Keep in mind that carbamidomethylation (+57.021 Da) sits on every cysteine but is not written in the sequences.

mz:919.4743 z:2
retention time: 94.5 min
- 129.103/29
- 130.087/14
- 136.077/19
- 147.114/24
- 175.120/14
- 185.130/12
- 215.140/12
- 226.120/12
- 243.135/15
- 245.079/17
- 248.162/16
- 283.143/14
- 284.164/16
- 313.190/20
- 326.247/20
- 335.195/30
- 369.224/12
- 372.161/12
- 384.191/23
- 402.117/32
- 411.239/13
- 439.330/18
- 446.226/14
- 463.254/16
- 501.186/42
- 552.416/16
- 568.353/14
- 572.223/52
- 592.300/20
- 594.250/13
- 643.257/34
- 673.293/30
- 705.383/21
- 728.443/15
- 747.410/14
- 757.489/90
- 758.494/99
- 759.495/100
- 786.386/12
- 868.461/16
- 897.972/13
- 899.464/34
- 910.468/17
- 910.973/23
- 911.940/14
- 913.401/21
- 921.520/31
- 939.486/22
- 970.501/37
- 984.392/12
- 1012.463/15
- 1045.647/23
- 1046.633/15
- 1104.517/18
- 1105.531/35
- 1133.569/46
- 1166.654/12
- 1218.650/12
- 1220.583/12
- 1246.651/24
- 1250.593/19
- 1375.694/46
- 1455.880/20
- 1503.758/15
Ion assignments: y1 147.11, y2 248.16, y3 335.20, y4 463.25, y5 592.30, y6 705.38, y8 939.49, y13++ 747.41, b6 673.29, b7 786.39, b8 899.46, b9 970.50, b10 1133.57, b11 1246.65, b12 1375.69, b13 1503.76, y1-H2O 129.10, y1-NH3 130.09, y4-NH3 446.23, a11 1218.65, p-H2O++ 910.47, imm Y 136.08, p-H2O++ iso1 910.97
Suggested sequence: TQDRGDLIAYLEQSTK (99%)
Modified residues: none; Calculated mass: 1836.9218 Da; Share of listed intensity explained: 35%; Bonds covered: 11 of 15; Stretches of unproven order: T1-D3, R4-D6

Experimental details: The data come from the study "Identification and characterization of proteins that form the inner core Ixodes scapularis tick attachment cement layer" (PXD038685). The study covers Ixodes scapularis and Oryctolagus cuniculus. The study identifies proteins forming the inner core layer of Ixodes scapularis attachment cement, aiming to find targets whose disruption would prevent tick feeding. Cement was isolated by laser-capture microdissection from cryosections of rabbit skin biopsies at sites where adult female ticks had been attached for 6 h or 24 h, and proteins were identified by LC-MS/MS, with unfed tick mouthparts used for comparison. Experimental condition: extract: urea protein extract, trypsin digest. Cleavage enzyme: trypsin. Data acquired on Q Exactive HF.